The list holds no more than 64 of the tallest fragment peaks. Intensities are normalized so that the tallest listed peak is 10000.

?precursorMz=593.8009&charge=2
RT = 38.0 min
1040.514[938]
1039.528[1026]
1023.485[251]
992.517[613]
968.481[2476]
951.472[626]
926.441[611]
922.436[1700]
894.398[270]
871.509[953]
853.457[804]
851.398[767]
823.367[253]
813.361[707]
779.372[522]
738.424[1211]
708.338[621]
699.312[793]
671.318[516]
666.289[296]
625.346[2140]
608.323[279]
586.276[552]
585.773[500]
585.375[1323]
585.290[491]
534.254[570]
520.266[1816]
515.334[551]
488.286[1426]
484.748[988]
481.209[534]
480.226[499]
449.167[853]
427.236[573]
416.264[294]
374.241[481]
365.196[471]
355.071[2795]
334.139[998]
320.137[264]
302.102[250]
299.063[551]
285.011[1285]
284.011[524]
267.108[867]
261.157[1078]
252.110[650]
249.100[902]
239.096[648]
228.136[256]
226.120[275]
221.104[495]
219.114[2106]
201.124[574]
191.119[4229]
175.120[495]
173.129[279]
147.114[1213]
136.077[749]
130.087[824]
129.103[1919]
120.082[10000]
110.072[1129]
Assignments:
147.11 → y1 +K
261.16 → y2 +N
374.24 → y3 +L
488.29 → y4 +N
625.35 → y5 +H
738.42 → y6 +L
853.46 → y7 +D
427.24 → y7²⁺
968.48 → y8 +D
484.75 → y8²⁺
1039.53 → y9 +A
520.27 → y9²⁺
219.11 → b2 +FA
334.14 → b3 +D
449.17 → b4 +D
699.31 → b6 +LH
813.36 → b7 +N
926.44 → b8 +L
129.10 → y1-H2O
130.09 → y1-NH3
608.32 → y5-NH3
951.47 → y8-NH3
191.12 → a2
671.32 → a6
585.29 → prec-NH3²⁺
228.14 → internal NL
252.11 → internal HN
302.10 → internal ADD
365.20 → internal LHN
480.23 → internal DLHN
481.21 → internal DDLH
110.07 → immonium H
120.08 → immonium F
Peptide call: FADDLHNLNK
Certainty: almost certain, 99%
Modified residues: none | Calculated monoisotopic mass: 1185.5778 Da | Cleavages seen: 9 of 9 | Source protein: Large ribosomal subunit protein mL51 (MRPL51, Q4U2R6) | Organism: Homo sapiens

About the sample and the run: The biological source of the sample is Homo sapiens. The peptide ions were fragmented by HCD.